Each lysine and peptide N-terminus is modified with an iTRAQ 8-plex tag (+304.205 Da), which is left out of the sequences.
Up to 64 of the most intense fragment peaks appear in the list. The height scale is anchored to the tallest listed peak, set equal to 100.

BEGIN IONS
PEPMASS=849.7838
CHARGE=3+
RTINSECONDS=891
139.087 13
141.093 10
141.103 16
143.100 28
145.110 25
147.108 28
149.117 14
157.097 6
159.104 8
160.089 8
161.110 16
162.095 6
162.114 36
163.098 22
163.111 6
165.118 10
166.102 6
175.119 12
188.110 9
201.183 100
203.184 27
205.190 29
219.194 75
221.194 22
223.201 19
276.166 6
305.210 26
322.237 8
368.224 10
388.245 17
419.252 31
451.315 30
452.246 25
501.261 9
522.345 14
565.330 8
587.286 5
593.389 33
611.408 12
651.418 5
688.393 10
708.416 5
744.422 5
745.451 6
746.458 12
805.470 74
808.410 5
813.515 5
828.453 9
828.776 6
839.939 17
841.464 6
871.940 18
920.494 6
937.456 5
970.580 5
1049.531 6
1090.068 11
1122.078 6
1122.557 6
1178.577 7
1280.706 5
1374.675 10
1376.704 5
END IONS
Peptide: M[Oxidation]LGGEEKEEDPDAAK 99%
Mods: oxidation on M1
Molecular formula: C87[13C]21H179N26[15N]3O38S
Theoretical neutral mass: 2546.3302 Da
Explained intensity: 25%
Precursor neutral mass: 2546.330 Da
Marked peaks: 805.470 y5, 593.389 y3, 451.315 y1, 305.210 cleaved tag, 452.246 b1, 871.940 b10++, 828.453 prec-CH4SO+++, 565.330 b2, 1178.577 y8, 920.494 y6, 1049.531 y7, 808.410 b5, 937.456 b6, 708.416 y4

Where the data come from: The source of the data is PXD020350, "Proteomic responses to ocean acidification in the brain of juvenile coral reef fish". The analysed material came from Acanthochromis polyacanthus. Peptides were generated by digestion with trypsin. The mass spectrometer was Q Exactive HF.